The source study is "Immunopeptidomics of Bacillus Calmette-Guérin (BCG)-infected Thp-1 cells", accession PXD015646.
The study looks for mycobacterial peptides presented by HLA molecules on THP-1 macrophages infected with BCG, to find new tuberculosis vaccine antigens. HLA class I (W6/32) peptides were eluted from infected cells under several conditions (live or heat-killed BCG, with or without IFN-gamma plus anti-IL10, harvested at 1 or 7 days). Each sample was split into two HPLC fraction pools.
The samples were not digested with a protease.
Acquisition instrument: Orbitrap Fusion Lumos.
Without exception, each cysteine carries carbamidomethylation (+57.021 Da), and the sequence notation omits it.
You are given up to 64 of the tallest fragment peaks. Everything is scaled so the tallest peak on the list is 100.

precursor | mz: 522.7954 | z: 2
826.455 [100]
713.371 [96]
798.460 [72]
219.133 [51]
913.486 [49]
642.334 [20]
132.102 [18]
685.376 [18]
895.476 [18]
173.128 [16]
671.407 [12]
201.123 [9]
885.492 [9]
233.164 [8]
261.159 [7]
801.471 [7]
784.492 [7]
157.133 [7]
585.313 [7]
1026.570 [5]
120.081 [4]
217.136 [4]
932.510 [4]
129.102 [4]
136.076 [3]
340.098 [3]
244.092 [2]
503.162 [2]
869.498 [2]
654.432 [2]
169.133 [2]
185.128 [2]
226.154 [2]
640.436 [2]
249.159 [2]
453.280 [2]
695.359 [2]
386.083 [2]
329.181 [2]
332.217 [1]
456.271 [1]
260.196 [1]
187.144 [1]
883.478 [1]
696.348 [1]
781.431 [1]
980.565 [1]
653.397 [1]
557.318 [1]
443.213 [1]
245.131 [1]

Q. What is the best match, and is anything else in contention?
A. {"RLWEGAISI": "near certain"}

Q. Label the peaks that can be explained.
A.
- 826.455: b7
- 713.371: b6
- 798.460: a7
- 219.133: y2
- 913.486: b8
- 642.334: b5
- 132.102: y1
- 685.376: a6
- 895.476: b8-H2O
- 201.123: y2-H2O
- 885.492: a8
- 157.133: int(AI-CO)
- 585.313: b4
- 185.128: int(AI)
- 695.359: b6-H2O
- 329.181: int(GAIS)
- 332.217: y3
- 456.271: b3
- 696.348: b6-NH3
- 557.318: a4

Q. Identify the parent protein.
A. Tripartite motif-containing protein 14 (TRIM14, Q14142, Homo sapiens), residues 430 to 438.

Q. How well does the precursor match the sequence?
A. Theoretical m/z 522.7955; mass error -0.1 ppm.

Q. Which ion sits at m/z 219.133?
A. Ion: y2. m/z: 219.133. Corresponds to the last 2 residues (SI), charge 1+.